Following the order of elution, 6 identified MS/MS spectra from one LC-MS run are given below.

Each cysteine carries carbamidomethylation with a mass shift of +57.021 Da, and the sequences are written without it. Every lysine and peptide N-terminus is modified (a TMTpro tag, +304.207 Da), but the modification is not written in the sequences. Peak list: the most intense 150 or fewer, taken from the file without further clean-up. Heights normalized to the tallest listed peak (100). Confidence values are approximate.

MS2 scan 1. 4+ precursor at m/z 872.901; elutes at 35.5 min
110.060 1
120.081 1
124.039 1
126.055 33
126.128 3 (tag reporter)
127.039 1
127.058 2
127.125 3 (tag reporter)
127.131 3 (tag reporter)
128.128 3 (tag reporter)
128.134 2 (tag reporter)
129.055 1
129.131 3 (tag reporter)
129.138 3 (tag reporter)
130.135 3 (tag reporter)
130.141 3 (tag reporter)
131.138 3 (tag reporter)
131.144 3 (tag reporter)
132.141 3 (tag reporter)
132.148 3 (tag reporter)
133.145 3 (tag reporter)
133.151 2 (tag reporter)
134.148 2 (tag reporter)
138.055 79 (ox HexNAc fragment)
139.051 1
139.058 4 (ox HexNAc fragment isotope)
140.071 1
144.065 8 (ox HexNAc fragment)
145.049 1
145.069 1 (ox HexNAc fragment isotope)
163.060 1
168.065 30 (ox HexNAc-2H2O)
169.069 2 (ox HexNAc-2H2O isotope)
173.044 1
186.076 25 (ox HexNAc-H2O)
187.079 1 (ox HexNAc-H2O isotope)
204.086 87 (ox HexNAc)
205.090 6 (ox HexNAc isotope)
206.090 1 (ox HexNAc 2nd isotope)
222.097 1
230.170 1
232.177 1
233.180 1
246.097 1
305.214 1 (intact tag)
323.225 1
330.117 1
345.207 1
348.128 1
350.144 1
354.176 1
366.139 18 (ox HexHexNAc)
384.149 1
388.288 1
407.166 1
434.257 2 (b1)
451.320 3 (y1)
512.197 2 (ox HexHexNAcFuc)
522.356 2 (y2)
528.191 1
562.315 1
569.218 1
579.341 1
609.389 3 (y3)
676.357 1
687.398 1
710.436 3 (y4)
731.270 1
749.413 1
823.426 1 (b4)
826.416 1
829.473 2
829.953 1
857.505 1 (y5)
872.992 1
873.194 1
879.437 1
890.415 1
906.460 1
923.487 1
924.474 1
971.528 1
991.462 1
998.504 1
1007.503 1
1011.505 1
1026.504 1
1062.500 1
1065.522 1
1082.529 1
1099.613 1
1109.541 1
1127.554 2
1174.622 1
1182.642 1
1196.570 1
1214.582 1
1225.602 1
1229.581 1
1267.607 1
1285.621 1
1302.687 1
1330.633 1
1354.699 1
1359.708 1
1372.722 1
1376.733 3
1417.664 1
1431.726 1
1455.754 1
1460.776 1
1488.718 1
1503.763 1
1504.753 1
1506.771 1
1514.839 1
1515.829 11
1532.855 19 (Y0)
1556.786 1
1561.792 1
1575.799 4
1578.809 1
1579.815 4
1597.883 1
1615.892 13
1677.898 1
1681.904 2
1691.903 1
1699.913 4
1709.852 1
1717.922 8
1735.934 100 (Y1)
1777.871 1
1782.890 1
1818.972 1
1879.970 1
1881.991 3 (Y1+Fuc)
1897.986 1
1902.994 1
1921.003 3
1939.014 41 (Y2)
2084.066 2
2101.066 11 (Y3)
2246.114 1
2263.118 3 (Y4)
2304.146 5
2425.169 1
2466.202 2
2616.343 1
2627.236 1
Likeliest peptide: EQNFTSAK plus an N-glycan near 1956 Da; its composition is open (very likely, 90%)

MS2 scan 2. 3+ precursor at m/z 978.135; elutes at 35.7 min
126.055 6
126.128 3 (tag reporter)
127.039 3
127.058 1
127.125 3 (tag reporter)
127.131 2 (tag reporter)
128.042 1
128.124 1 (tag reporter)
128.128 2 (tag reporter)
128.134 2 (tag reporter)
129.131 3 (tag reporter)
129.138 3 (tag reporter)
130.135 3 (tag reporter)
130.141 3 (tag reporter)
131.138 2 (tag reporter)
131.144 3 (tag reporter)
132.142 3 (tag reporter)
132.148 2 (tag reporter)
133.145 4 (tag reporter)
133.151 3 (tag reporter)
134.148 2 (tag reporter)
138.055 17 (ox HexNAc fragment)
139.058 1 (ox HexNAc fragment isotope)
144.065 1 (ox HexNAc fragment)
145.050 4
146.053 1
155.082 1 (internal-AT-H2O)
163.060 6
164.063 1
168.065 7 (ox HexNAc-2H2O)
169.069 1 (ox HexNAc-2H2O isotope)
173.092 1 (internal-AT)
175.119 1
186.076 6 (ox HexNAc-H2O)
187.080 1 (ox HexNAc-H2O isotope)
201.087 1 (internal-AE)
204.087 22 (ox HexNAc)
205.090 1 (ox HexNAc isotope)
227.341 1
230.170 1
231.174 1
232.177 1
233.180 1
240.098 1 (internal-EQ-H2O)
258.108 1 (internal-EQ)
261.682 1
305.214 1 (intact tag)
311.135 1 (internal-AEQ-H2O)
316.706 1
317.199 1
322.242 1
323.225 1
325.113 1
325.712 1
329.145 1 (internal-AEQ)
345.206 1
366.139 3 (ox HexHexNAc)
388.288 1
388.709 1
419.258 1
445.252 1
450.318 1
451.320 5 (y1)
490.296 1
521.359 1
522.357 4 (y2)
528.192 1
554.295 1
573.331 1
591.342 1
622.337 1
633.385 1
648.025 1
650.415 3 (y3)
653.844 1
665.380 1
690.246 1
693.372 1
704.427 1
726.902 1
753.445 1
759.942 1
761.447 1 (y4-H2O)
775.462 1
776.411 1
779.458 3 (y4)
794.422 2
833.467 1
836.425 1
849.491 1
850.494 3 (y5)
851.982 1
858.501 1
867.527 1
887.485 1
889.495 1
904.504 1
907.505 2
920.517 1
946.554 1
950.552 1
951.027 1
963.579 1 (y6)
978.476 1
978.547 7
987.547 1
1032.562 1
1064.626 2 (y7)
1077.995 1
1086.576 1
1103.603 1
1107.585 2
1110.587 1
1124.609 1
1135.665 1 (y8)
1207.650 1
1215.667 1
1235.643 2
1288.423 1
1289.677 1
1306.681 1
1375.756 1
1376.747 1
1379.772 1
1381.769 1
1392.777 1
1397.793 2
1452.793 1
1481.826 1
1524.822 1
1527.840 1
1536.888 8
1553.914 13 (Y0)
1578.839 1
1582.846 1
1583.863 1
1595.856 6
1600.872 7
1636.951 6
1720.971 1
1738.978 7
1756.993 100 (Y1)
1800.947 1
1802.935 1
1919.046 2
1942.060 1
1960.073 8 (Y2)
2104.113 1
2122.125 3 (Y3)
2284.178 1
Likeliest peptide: N(+1378.48)ATLAEQAK (very likely, 90%)
PTMs: an N-glycan of composition HexNAc2Hex6 on N1; Monoisotopic mass: 2931.3827 Da; Intensity explained: 71%

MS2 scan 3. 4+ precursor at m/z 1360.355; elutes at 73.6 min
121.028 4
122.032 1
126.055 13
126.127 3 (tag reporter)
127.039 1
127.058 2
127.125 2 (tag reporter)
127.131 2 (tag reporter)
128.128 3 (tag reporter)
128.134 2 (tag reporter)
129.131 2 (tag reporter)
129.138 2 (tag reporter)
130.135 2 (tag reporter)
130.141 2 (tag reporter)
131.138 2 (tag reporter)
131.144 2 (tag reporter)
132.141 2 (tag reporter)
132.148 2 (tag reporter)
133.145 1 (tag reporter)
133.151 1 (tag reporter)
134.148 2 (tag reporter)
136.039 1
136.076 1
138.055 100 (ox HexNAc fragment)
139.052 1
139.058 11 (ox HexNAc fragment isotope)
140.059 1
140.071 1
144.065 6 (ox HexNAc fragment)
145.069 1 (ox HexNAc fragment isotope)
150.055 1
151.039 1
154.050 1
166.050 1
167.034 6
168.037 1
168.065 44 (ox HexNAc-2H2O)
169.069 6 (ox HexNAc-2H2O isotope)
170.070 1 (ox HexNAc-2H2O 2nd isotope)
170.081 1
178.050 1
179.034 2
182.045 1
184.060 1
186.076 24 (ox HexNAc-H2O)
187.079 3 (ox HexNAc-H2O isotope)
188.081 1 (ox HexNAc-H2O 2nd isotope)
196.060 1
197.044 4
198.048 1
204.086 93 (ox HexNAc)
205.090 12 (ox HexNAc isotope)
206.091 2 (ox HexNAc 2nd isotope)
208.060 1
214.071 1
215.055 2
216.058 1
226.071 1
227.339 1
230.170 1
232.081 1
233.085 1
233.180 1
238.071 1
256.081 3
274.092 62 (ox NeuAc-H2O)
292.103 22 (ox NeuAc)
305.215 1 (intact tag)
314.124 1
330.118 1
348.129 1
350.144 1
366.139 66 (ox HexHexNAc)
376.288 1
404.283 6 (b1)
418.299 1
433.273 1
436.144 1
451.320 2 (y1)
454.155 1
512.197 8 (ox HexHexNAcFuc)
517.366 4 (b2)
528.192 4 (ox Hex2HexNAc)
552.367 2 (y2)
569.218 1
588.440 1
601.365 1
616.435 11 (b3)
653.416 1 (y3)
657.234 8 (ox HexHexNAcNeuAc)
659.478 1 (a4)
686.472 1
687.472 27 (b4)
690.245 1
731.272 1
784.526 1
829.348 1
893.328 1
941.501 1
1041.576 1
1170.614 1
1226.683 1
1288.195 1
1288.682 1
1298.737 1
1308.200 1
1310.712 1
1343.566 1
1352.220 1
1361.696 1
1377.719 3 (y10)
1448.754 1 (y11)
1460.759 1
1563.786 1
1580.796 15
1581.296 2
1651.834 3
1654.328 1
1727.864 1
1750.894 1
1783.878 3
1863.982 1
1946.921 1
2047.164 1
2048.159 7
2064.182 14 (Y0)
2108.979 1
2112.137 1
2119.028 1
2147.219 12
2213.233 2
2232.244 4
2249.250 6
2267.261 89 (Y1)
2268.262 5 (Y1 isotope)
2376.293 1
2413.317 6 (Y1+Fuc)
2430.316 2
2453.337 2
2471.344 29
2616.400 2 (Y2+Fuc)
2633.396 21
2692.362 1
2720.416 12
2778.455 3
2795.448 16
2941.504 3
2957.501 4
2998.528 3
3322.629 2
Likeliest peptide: VLVAPPSEEAN(+3372.19)TTK selected as M+2 (very likely, 90%)
PTMs: an N-glycan of composition HexNAc6Hex7Fuc1NeuAc3 on N11; Monoisotopic mass: 5435.3661 Da; Intensity explained: 75%

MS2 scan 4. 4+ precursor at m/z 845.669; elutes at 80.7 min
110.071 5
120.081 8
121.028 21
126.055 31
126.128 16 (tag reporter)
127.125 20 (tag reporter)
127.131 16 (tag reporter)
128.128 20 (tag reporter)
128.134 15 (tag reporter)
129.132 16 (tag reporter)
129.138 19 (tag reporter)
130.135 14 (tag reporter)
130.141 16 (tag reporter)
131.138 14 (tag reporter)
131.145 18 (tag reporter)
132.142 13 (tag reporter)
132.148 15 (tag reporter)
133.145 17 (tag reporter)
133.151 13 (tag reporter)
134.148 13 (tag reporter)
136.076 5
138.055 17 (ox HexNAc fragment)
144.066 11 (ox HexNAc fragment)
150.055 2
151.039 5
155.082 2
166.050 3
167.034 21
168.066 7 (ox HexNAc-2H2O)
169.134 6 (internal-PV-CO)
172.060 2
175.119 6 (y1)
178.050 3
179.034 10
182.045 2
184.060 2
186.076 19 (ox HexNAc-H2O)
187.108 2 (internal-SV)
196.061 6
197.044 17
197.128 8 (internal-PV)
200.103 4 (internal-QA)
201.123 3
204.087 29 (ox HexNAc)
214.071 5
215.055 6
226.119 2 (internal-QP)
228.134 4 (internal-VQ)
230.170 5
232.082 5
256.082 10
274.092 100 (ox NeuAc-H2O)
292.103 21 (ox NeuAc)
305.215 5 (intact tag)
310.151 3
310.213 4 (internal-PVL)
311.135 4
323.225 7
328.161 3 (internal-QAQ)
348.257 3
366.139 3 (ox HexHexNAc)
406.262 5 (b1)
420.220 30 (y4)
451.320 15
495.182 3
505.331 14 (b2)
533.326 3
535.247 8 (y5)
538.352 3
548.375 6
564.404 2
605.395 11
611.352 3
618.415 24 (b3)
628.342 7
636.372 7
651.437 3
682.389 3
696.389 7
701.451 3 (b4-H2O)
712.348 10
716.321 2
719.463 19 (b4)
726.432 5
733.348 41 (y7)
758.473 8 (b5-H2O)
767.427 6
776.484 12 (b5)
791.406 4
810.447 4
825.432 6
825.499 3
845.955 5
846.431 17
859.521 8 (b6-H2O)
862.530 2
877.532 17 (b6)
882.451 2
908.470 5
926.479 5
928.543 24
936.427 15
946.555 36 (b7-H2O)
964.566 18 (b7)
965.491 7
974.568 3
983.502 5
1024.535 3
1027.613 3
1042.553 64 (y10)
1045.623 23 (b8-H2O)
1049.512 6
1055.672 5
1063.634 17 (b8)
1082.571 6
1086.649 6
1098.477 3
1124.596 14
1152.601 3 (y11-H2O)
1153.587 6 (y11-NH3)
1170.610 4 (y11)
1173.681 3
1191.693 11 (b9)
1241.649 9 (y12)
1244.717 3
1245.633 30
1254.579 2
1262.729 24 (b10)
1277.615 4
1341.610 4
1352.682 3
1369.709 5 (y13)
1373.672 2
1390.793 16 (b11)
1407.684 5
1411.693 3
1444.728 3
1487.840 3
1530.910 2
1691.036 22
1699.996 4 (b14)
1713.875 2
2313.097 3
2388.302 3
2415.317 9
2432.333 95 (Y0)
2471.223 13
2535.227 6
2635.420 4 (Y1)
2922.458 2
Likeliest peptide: TVLTGTSVQAQPVLPTDSASR, carrying O-linked sugar of composition HexNAc1Hex1NeuAc2 (+947.323 Da) at an undetermined site (very likely, 90%)

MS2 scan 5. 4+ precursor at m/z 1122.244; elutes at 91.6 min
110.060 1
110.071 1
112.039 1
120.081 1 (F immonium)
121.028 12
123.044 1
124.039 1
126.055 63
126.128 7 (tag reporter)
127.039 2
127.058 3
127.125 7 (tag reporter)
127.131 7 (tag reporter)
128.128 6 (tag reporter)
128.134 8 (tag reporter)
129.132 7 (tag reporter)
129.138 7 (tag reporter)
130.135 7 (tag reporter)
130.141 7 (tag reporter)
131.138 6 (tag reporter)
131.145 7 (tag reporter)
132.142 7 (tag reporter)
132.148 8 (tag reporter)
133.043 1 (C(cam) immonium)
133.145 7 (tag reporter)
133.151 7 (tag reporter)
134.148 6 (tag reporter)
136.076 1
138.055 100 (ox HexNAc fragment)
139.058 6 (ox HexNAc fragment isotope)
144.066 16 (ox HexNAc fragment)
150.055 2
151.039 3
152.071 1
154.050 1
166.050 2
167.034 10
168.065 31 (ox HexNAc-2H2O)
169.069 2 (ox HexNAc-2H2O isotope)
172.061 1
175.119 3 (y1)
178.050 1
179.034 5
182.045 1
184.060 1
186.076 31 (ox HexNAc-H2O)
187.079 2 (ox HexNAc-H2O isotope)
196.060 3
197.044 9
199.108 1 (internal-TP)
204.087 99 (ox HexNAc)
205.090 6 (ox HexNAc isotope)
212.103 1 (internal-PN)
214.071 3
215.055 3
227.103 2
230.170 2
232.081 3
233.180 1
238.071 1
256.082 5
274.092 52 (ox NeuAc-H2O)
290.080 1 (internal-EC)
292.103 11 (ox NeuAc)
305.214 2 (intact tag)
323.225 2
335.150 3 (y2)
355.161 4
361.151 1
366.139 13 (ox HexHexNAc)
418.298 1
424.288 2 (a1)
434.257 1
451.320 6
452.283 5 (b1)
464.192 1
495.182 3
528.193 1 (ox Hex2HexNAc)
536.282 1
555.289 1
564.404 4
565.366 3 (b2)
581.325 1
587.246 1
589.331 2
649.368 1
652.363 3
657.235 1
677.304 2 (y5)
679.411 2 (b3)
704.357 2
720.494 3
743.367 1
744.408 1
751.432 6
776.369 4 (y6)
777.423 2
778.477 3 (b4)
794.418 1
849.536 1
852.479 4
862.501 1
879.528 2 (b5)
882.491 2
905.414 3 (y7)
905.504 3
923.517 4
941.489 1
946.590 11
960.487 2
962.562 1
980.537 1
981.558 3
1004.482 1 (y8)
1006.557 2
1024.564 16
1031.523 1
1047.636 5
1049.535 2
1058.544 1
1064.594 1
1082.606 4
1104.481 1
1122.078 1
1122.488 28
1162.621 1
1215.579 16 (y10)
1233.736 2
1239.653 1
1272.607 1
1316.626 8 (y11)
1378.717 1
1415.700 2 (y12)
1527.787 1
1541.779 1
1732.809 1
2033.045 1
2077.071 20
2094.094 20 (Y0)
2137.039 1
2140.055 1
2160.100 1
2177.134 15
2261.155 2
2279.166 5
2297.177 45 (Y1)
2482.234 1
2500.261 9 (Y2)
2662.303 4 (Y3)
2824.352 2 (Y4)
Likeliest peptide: FLNVTPNVEVNVECR with an N-glycan of about 2392 Da, composition not settled (very likely, 90%)

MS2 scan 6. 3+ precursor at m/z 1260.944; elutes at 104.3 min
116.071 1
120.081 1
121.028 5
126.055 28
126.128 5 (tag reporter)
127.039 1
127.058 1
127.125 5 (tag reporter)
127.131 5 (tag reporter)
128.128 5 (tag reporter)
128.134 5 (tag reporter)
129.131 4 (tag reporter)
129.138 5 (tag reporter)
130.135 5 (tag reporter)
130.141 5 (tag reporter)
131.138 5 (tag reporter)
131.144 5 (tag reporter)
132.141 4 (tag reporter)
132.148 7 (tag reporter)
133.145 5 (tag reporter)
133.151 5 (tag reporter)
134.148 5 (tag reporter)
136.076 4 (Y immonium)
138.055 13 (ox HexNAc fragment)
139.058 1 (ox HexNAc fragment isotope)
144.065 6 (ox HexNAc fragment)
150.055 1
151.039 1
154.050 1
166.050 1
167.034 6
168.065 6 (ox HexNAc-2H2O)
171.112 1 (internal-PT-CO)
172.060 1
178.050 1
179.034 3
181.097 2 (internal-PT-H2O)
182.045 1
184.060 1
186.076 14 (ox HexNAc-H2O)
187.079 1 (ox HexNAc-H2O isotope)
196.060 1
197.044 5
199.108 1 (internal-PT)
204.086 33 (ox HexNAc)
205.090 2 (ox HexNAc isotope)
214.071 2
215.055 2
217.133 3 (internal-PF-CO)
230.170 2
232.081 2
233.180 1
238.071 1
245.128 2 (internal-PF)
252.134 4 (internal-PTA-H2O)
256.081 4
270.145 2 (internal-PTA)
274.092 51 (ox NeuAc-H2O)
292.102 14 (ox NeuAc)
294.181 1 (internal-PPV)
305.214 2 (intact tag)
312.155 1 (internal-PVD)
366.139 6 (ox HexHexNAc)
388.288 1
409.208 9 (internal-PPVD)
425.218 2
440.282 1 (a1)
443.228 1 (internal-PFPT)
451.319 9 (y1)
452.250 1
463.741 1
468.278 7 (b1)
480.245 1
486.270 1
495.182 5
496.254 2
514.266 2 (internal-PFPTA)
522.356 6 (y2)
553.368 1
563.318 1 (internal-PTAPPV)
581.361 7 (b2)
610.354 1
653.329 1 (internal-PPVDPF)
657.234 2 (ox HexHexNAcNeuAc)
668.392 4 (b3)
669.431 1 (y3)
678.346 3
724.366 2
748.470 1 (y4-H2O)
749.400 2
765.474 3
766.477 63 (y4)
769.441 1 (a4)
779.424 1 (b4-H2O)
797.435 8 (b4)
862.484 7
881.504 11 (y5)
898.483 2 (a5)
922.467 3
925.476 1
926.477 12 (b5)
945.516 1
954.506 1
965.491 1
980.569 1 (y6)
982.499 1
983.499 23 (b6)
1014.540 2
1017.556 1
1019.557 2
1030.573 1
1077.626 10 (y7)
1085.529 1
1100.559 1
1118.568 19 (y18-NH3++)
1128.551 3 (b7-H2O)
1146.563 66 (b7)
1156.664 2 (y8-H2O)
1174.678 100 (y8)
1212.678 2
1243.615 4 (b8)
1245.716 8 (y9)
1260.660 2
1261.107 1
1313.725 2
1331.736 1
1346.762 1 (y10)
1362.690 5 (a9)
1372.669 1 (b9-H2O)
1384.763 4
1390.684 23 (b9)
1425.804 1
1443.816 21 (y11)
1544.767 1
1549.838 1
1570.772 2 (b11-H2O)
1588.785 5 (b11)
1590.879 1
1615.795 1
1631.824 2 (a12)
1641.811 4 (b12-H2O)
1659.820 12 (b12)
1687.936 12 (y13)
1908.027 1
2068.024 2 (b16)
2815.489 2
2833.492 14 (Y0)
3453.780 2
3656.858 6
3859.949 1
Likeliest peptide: YLSEEGYPFPTAPPVDPFAK with O-linked sugar of composition HexNAc1Hex1NeuAc2 (+947.323 Da); the site is not settled (very likely, 90%)

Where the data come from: The specimen is from Rattus norvegicus. Enzymatic digestion was performed using trypsin. Instrument: Q Exactive HF.